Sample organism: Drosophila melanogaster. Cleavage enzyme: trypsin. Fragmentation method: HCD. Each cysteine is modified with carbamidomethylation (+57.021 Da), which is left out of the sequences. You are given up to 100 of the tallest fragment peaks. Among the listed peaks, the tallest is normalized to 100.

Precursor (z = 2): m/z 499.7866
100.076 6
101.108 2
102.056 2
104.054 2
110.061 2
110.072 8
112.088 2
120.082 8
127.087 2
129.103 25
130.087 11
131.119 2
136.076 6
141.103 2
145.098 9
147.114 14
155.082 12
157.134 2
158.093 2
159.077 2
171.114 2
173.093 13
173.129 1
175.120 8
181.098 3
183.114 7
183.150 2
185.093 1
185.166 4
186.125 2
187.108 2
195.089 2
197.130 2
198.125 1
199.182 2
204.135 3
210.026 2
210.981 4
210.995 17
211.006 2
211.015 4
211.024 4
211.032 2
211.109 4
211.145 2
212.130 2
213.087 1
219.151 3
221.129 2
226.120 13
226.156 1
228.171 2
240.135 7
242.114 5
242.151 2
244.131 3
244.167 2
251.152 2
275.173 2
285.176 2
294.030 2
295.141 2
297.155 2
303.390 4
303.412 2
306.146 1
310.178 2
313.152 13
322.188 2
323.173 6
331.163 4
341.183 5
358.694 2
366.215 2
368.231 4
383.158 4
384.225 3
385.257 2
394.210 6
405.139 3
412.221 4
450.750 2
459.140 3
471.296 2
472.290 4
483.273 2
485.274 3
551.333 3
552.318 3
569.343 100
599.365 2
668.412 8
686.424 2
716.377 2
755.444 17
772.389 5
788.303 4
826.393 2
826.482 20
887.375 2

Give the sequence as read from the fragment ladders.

In neutral form, the 2+ precursor at m/z 499.7866 has a mass of 997.559 Da.

The y series goes from the C-terminus, and its starting value is water plus a proton (19.018):
y1 175.120: +156.102 = R
y3 385.257: +210.137 = a gap (could be L/I + P, in either order)
y4 472.290: +87.033 = S
y5 569.343: +97.053 = P
y6 668.412: +99.069 = V
y7 755.444: +87.032 = S
y8 826.482: +71.038 = A
Step from the last y ion to MH+: 172.08 = a gap (could be A + T, in either order)

Starting from a proton (1.007), the b series reads from the N-terminus:
b2 173.093: +172.086 = a gap (could be A + T, in either order)
b3 244.131: +71.038 = A
b4 331.163: +87.032 = S

Putting the steps together: [172.086 Da]ASVPS[210.137 Da]R. This is not a full sequence.

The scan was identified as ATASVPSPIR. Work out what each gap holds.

AT weighs 172.085, for the gap of 172.086.
PI weighs 210.137, for the gap of 210.137.
Calculated mass 997.556 Da; observed 997.559 Da.

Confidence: 0.99
Assigned peaks: y5+ at 569.34, y8+ at 826.48, y7+ at 755.44, b4-H2O+ at 313.15, b2+ at 173.09, b3-H2O+ at 226.12, b2-H2O+ at 155.08, a2+ at 145.10, y1+ at 175.12, y6+ at 668.41, y3-NH3+ at 368.23, b4+ at 331.16, y4+ at 472.29, b5-H2O+ at 412.22, b3+ at 244.13, y5-H2O+ at 551.33, y5-NH3+ at 552.32, y3+ at 385.26, y1-NH3+ at 158.09, internal-AS at 159.08, internal-VP at 197.13, immonium R-NH3 at 112.09, internal-SV at 187.11, internal-PI at 211.15, y5++ at 285.18, internal-PI-CO at 183.15, internal-PS at 185.09